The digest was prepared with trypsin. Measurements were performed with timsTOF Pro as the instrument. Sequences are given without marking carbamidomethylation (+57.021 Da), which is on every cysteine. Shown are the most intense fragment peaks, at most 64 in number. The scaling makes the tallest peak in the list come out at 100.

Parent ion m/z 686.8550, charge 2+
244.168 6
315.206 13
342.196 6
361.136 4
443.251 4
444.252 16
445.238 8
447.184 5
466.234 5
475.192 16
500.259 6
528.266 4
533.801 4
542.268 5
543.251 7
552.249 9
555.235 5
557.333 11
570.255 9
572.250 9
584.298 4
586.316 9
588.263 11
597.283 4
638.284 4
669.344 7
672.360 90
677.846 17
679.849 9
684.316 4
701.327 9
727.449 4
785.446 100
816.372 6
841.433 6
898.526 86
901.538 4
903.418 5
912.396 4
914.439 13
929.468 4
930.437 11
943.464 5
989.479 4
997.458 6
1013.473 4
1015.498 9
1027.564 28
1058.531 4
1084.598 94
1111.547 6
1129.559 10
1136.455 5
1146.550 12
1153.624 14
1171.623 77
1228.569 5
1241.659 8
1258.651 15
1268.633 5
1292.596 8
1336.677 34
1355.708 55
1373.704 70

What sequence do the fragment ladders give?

The precursor has m/z 686.8550 and charge 2+, which gives a neutral mass of 1371.695 Da.

We read the y series from the C-terminus, starting from water plus a proton (19.018):
y2 244.168: +225.150 = a gap consistent with K + P
y3 315.206: +71.038 = A
y4 444.252: +129.046 = E
y5 557.333: +113.081 = L/I
y6 672.360: +115.027 = D
y7 785.446: +113.086 = L/I
y8 898.526: +113.080 = L/I
y9 1027.564: +129.038 = E
y10 1084.598: +57.034 = G
y11 1171.623: +87.025 = S
y12 1258.651: +87.028 = S
Subtract the last y ion from the whole peptide (MH+): 114.05 = N

b series, reading in from the N-terminus, initial value a proton (1.007):
b(n) 588.263: +587.256 = a gap that this step does not resolve
b(n) 816.372: +228.109 = a gap consistent with D + L/I, or E + V, or M + P
b(n) 929.468: +113.096 = L/I
b(n) 1129.559: +200.091 = a gap consistent with A + E
Step from the last b ion to MH+ less water: 225.13 = a gap consistent with K + P

From these steps alone: NSSGELLDLEA<gap 225.150>. Any L could be I.

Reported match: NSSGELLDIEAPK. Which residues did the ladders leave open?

- PK: calculated 225.148, observed 225.150
Whole peptide: calculated 1371.688 Da, measured 1371.695.

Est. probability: 99%
Annotation: {"y2": 244.168, "y3": 315.206, "SSGE internal": 361.136, "y4": 444.252, "y10-H2O²⁺": 533.801, "y5": 557.333, "b6-H2O": 570.255, "y11²⁺": 586.316, "b6": 588.263, "y6": 672.360, "precursor-H2O²⁺": 677.846, "b7-NH3": 684.316, "y7": 785.446, "b8": 816.372, "y8": 898.526, "b9": 929.468, "y9": 1027.564, "y10": 1084.598, "b11-H2O": 1111.547, "b11": 1129.559, "y11-H2O": 1153.624, "y11": 1171.623, "y12": 1258.651}